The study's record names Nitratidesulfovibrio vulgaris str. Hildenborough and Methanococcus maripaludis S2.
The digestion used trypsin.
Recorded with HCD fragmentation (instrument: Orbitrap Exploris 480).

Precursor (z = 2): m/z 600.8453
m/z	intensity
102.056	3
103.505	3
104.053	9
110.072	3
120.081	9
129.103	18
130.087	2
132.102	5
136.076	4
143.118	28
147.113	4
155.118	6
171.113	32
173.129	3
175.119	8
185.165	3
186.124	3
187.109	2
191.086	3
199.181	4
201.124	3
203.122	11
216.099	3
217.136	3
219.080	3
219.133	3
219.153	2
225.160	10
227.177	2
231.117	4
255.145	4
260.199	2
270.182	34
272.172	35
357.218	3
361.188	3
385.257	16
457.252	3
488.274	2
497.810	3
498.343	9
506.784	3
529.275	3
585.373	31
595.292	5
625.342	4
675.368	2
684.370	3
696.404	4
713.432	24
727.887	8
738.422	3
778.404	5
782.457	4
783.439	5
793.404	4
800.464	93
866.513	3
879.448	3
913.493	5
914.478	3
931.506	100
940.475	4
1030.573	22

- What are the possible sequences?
  GLVMSQSLLPR (firm, 99%)

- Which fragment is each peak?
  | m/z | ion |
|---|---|
| 104.053 | imm M |
| 143.118 | a2 |
| 171.113 | b2 |
| 173.129 | internal SL-CO |
| 175.119 | y1 |
| 191.086 | internal MS-CO |
| 199.181 | internal LL-CO |
| 201.124 | internal SL |
| 203.122 | internal VM-CO |
| 216.099 | internal SQ |
| 219.080 | internal MS |
| 227.177 | internal LL |
| 231.117 | internal VM |
| 255.145 | y2-NH3 |
| 270.182 | b3 |
| 272.172 | y2 |
| 357.218 | y6^2 |
| 385.257 | y3 |
| 457.252 | y8-H2O^2 |
| 498.343 | y4 |
| 506.784 | y9-H2O^2 |
| 585.373 | y5 |
| 696.404 | y6-NH3 |
| 713.432 | y6 |
| 782.457 | y7-H2O |
| 783.439 | y7-NH3 |
| 800.464 | y7 |
| 913.493 | y8-H2O |
| 914.478 | y8-NH3 |
| 931.506 | y8 |
| 1030.573 | y9 |